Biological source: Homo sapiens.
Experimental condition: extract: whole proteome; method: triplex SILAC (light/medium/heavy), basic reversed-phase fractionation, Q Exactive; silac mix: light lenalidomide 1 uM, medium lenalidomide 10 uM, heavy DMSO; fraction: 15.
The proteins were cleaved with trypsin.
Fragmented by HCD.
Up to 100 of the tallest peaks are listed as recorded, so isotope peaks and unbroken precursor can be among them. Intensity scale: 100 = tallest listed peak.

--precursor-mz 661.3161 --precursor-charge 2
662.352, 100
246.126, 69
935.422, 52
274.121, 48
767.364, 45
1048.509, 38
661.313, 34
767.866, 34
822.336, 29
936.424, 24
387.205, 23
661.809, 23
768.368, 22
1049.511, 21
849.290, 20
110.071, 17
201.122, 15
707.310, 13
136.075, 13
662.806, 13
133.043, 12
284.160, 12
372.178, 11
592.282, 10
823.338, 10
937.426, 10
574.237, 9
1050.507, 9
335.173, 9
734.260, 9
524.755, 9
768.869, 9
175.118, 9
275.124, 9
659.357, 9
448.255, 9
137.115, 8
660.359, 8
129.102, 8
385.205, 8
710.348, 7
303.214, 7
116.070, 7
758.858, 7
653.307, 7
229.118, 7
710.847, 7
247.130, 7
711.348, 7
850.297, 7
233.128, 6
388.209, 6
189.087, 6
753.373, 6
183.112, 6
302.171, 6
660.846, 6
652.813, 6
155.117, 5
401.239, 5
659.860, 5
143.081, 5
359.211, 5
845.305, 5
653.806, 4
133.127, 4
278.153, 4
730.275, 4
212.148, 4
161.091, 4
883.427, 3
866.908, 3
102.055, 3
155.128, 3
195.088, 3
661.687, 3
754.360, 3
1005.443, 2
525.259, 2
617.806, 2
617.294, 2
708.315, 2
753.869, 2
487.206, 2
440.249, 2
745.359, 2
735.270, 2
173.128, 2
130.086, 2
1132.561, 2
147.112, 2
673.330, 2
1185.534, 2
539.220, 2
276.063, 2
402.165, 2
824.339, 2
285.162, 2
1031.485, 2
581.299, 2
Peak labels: y1+ +R = 175.118, y2+ +K = 303.214, y4+ +C(cam)E = 592.282, y5+ +D = 707.310, y6+ +D = 822.336, y7+ +L = 935.422, y8+ +I = 1048.509, y8++ = 524.755, y9++ +L = 581.299, b2+ +C(cam)L = 274.121, b3+ +I = 387.205, y8-NH3+ = 1031.485, a1+ = 133.043, a2+ = 246.126, a3+ = 359.211, parent++ = 661.313, int. LD-CO = 201.122, int. LD = 229.118, int. DC(cam) = 276.063, imm(E) = 102.055, a2+ iso1 = 247.130, b2+ iso1 = 275.124, b3+ iso1 = 388.209, y8++ iso1 = 525.259, parent++ iso1 = 661.809, y5+ iso1 = 708.315, y6+ iso1 = 823.338, y6+ iso2 = 824.339, y7+ iso1 = 936.424, y7+ iso2 = 937.426, y8+ iso1 = 1049.511, y8+ iso2 = 1050.507
Putative peptide: C(cam)LILDDC(cam)EKR, probability 99%
Molecular formula: C53H92N16O19S2 | Mass error: +0.8 ppm | Matched intensity: 48% | From protein: ZZ-type zinc finger-containing protein 3 (ZZZ3, Q8IYH5) | Position in protein: 166-175 | Observed mass: 1320.618 Da | Order not shown by the fragments: C7-E8